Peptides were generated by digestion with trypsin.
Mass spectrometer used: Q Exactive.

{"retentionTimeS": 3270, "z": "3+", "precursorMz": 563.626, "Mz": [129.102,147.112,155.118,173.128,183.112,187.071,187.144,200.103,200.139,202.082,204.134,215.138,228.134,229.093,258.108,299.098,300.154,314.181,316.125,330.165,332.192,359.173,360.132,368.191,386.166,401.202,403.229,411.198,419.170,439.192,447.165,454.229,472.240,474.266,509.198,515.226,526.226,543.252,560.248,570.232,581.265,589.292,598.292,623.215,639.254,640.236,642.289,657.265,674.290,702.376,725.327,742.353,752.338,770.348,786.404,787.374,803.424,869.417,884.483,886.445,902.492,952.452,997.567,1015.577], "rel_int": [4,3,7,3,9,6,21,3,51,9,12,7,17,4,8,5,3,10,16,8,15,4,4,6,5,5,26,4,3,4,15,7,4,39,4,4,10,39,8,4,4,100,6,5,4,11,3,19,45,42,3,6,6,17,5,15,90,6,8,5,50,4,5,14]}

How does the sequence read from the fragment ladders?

The precursor at m/z 563.626, charge 3+, has a neutral mass of 1687.856 Da.

The y series goes from the C-terminus, and its starting value is water plus a proton (19.018):
y1 147.112: +128.094 = K
y2 204.134: +57.022 = G
y3 332.192: +128.058 = Q
y4 403.229: +71.037 = A
y5 474.266: +71.037 = A
y6 589.292: +115.026 = D
y7 702.376: +113.084 = L/I
y8 803.424: +101.048 = T
y9 902.492: +99.068 = V
y10 1015.577: +113.085 = L/I
Mass difference, last y ion to MH+: 673.29 = a stretch that the mass alone does not identify

The b series goes from the N-terminus, and its starting value is a proton (1.007):
b2 228.134: +227.127 = a gap that may be A + R, or L/I + N, or Q + V (this step gives no order)
b 543.252: +315.118 = a gap that may be E + W (this step gives no order)
b 674.290: +131.038 = M
b 787.374: +113.084 = L/I
b 886.445: +99.071 = V

Combined: [gap 227.127][gap 315.118]MLVTLDAAQGK. These steps give only the mass of each gap. L is written for L/I.

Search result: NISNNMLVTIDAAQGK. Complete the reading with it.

227.127: NI, 227.127 by calculation
315.118: SNN, 315.118 by calculation
Peptide mass: 1687.856 Da (calculated).

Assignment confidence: confident, 99%
Peak annotations:
y1-H2O	129.10
y1	147.11
internal DA	187.07
internal TI-CO	187.14
internal AQ	200.10
a2	200.14
internal SN	202.08
y2	204.13
internal TI	215.14
b2	228.13
internal NN	229.09
internal DAA	258.11
internal IDA	300.15
y3-H2O	314.18
internal SNN	316.13
internal TID	330.17
y3	332.19
internal NML	359.17
internal NNM	360.13
internal DAAQ	386.17
internal TIDA	401.20
y4	403.23
b4-H2O	411.20
internal SNNM	447.17
y5	474.27
b5-NH3	526.23
b5	543.25
y6	589.29
b6-NH3	657.27
b6	674.29
y7	702.38
b7-NH3	770.35
y8-NH3	786.40
b7	787.37
y8	803.42
b8-NH3	869.42
y9-H2O	884.48
b8	886.45
y9	902.49
y10-H2O	997.57
y10	1015.58